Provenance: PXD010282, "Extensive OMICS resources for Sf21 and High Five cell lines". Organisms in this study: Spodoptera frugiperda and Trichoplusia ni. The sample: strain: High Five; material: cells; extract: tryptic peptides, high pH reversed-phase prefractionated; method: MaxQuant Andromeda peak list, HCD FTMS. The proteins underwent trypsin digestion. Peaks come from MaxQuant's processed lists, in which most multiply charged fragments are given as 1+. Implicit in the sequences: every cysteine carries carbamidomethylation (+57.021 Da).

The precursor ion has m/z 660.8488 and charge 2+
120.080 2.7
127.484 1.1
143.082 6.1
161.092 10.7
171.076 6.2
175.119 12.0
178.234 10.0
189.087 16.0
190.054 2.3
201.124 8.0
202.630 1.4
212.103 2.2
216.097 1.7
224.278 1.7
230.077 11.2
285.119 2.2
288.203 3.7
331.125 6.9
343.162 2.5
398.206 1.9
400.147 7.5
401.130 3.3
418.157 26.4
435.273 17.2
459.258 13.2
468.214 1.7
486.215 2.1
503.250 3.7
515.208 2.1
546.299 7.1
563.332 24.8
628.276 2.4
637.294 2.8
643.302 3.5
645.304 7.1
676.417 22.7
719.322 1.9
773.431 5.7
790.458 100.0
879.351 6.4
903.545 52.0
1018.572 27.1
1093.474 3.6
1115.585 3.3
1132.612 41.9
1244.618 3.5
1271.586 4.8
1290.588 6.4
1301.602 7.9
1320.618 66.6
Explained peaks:
175.119 y1
288.203 y2
435.273 y3
563.332 y4
676.417 y5
790.458 y6
903.545 y7
1018.572 y8
1132.612 y9
189.087 b2
418.157 b4
546.299 y4-NH3
773.431 y6-NH3
1115.585 y9-NH3
171.076 b2-H2O
285.119 b3-H2O
400.147 b4-H2O
401.130 b4-NH3
161.092 a2
216.097 internal TN
230.077 internal ND
331.125 internal TND
343.162 internal NDI
120.080 imm. F
Ranked matches: {"STNDINLQFLR": 0.99}
Calculated mass: 1319.6834 Da
Mass error: -0.2 ppm
Share of listed intensity explained: 70%
Backbone bonds with an ion: 9 of 10
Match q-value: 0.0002
Measured neutral mass: 1319.683 Da
Residues whose order the peaks leave open: S1-T2